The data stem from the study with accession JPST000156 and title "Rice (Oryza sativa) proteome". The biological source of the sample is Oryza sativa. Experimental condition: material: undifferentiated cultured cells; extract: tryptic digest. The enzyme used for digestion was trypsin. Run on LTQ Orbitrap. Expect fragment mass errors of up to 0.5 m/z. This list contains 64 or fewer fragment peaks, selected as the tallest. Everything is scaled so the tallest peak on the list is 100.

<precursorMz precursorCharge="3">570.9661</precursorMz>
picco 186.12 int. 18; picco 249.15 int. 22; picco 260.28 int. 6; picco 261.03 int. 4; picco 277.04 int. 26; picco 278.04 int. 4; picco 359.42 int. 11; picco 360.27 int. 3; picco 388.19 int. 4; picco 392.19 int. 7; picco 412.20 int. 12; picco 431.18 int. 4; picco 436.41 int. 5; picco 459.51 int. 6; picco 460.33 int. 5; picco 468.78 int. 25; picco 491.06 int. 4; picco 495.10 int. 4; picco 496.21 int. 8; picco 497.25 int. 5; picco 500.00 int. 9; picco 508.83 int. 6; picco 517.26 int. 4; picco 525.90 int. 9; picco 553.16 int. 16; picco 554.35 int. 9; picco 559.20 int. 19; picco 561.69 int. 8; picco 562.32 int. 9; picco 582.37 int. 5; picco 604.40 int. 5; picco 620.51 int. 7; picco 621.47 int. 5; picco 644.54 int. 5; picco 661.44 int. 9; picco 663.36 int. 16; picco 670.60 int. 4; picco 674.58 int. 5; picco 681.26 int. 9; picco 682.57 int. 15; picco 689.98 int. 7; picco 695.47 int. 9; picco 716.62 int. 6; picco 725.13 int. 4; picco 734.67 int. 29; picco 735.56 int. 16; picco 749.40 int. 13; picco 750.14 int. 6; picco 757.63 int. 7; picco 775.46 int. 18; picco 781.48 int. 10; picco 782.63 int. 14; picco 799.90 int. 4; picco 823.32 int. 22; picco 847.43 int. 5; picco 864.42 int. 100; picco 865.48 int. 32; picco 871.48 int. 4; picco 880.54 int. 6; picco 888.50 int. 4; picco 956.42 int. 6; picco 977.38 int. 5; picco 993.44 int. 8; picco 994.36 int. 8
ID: AHLMEIQINGGTIADK
Confidence in the match: very strong
Alternatives: none
Modifications: none
Calculated mass: 1709.8771 Da
Precursor mass error: -0.3 ppm
Bond coverage: 7 of 15
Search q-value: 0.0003
Observed mass: 1709.876 Da
Order taken from the database: A1-E5, G11-I13, A14-K16
Fragment matches:
mz,ion
388.19,y8++
412.20,b7++
468.78,b8++
500.00,y10-H2O++
508.83,y10++
525.90,b9++
582.37,b5
604.40,y6
661.44,y7
689.98,b13++
695.47,b6 or y13++
775.46,y8
823.32,b7
888.50,y9